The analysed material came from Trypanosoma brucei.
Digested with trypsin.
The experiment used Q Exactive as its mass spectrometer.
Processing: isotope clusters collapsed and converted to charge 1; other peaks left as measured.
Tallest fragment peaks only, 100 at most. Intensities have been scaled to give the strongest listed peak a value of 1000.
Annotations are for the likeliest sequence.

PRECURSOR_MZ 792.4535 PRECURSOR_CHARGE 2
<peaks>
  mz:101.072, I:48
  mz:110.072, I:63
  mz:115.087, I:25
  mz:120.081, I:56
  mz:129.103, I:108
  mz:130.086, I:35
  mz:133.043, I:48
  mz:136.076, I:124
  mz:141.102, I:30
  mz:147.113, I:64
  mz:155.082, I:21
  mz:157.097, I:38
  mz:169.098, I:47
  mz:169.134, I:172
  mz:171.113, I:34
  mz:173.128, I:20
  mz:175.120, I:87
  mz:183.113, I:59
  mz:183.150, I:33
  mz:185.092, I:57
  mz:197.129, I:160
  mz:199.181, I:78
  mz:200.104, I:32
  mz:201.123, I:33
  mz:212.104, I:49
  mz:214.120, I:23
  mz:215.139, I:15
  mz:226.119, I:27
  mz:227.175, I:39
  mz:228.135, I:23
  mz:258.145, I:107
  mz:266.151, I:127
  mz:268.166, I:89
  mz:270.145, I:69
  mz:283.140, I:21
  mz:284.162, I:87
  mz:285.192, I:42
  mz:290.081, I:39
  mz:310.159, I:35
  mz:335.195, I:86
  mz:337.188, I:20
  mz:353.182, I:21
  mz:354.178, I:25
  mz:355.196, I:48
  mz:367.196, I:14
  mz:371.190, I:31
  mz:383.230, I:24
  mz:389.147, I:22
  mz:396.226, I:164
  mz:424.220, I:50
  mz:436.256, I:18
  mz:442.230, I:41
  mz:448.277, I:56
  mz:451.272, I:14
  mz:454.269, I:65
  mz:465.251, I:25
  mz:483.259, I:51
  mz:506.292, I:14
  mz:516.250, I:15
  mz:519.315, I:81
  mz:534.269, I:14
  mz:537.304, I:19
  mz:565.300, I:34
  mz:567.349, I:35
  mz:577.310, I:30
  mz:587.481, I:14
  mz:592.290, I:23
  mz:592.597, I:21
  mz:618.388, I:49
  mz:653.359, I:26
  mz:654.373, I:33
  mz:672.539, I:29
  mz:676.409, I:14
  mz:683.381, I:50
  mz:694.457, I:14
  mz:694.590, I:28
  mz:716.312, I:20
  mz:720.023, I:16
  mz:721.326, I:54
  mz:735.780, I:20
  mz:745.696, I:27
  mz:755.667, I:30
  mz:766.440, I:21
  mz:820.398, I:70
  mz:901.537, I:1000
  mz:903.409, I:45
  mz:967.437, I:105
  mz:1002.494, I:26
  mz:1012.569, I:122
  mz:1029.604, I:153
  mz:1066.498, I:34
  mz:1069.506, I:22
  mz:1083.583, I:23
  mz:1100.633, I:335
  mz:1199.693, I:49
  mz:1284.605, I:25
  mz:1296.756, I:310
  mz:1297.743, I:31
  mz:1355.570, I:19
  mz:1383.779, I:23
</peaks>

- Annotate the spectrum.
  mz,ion
147.113,y1 +K
335.195,y3 +ST
448.277,y4 +I
519.315,y5 +A
618.388,y6 +V
901.537,y9 +PSV
451.272,y9 2+
1029.604,y10 +Q
1100.633,y11 +A
1199.693,y12 +V
1296.756,y13 +P
1383.779,y14 +S
201.123,b2 +IS
683.381,b7
129.103,y1-H2O
130.086,y1-NH3
1012.569,y10-NH3
506.292,y10-H2O 2+
183.113,b2-H2O
270.145,b3-H2O
367.196,b4-H2O
537.304,b6-H2O
173.128,a2
157.097,internal SP-CO
169.134,internal PV-CO
171.113,internal VA
185.092,internal SP
197.129,internal PV
200.104,internal AQ
226.119,internal QP
266.151,internal SPV-H2O
268.166,internal PVA
284.162,internal SPV
355.196,internal SPVA
383.230,internal PSVV
396.226,internal PVAQ
454.269,internal PSVVA
567.349,internal PSVVAI
101.072,immonium Q

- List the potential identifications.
  ISSPVAQPSVVAISTK
Posterior probability: 0.99

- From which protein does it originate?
  ADP-ribosylation factor GTPase activating protein, putative (Tb09.244.2540, Q38CW4), residues 167 to 182.